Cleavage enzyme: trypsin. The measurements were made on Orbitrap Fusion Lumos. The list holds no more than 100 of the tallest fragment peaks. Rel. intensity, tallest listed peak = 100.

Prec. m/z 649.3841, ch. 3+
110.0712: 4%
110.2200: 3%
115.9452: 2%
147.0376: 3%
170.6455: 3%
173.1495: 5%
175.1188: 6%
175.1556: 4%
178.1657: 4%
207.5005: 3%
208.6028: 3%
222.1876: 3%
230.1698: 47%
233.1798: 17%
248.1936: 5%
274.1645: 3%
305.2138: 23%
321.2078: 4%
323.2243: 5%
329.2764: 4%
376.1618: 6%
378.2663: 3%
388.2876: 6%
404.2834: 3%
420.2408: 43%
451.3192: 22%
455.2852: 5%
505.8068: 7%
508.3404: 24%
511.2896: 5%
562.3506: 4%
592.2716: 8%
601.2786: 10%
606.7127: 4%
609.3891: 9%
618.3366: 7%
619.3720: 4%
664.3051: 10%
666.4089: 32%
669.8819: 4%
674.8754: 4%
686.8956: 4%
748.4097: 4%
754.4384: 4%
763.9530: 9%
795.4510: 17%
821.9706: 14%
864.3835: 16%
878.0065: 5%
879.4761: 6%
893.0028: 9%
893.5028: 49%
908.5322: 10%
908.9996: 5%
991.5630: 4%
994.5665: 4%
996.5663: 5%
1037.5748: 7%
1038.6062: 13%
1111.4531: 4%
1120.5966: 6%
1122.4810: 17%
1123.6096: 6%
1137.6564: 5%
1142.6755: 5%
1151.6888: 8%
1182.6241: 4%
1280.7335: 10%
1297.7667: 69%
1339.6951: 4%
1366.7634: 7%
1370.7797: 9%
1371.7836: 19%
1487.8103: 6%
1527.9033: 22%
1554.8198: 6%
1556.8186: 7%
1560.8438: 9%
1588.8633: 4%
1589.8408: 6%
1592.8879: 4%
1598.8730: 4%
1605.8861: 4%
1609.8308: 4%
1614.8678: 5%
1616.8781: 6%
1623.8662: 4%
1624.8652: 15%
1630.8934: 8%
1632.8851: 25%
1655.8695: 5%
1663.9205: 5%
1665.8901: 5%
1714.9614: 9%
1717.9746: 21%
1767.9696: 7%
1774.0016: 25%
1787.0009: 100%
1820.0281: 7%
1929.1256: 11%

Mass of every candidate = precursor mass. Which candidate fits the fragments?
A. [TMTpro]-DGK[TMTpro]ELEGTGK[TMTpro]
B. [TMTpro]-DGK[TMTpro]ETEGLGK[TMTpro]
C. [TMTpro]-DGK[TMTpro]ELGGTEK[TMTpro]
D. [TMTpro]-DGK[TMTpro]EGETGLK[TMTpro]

Selected: A, [TMTpro]-DGK[TMTpro]ELEGTGK[TMTpro]. Matched b and y ions: 14 for A, 9 for B, 11 for C and 8 for D.

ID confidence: firm
Fragment matches: 305.2138 cleaved tag; 420.2408 b1; 451.3192 y1; 455.2852 b3(2+); 508.3404 y2; 511.2896 b4-NH3(2+); 609.3891 y3; 619.3720 GK[TMTpro]E internal; 666.4089 y4; 748.4097 b9(2+); 763.9530 y9(2+); 795.4510 y5; 908.5322 y6; 1037.5748 y7; 1038.6062 b4; 1151.6888 b5; 1280.7335 b6